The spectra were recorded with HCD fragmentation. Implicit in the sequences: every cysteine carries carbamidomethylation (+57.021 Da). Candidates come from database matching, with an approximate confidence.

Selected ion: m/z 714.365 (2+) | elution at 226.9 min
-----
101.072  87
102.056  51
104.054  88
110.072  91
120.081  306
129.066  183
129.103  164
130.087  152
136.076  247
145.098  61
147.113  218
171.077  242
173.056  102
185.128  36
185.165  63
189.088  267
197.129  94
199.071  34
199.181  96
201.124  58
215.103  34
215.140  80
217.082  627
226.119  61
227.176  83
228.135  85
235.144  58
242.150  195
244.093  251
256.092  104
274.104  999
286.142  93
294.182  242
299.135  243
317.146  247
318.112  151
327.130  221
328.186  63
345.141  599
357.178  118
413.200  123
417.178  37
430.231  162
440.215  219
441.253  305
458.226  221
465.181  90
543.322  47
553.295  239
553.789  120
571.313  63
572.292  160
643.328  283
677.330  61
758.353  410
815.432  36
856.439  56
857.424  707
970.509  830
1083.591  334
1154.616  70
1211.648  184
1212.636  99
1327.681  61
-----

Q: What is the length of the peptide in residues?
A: 13 residues long.

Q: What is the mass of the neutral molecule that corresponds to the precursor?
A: Neutral mass = 2 × (m/z − 1.00728) = 1426.715 Da.

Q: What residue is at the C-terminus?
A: It is lysine (K).

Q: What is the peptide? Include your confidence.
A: TDGALLVN[Deamidated]AMFFK, probability 99%

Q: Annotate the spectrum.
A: 274.104 (b3), 970.509 (y8), 857.424 (y7), 217.082 (b2), 345.141 (b4), 758.353 (y6), 1083.591 (y9), 120.081 (F immonium), 441.253 (y3), 643.328 (y5), 189.088 (a2), 244.093 (int(DGA)), 317.146 (a4), 294.182 (y2), 553.295 (b6-H2O), 327.130 (b4-H2O), 458.226 (b5), 440.215 (b5-H2O), 147.113 (y1), 242.150 (int(GAL)), 1211.648 (y11), 129.066 (int(GA)), 129.103 (y1-H2O), 430.231 (a5), 572.292 (y4), 130.087 (y1-NH3), 318.112 (int(N[Deamidated]AM)), 357.178 (int(DGAL)), 256.092 (b3-H2O), 173.056 (int(DG)), 199.181 (int(LL-CO)), 286.142 (int(VN[Deamidated]A)), 465.181 (int(N[Deamidated]AMF)), 104.054 (M immonium), 101.072 (int(GA-CO)), 227.176 (int(LL)), 328.186 (int(LVN[Deamidated])), 571.313 (b6), 856.439 (b9), 417.178 (int(VN[Deamidated]AM)), 185.128 (int(AL)), 215.103 (int(VN[Deamidated])), 199.071 (b2-H2O)

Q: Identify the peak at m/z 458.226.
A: Ion b5 is the peak at m/z 458.226: the first 5 residues (TDGAL), charge 1+.

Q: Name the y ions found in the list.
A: y1, y2, y3, y4, y5, y6, y7, y8, y9 and y11.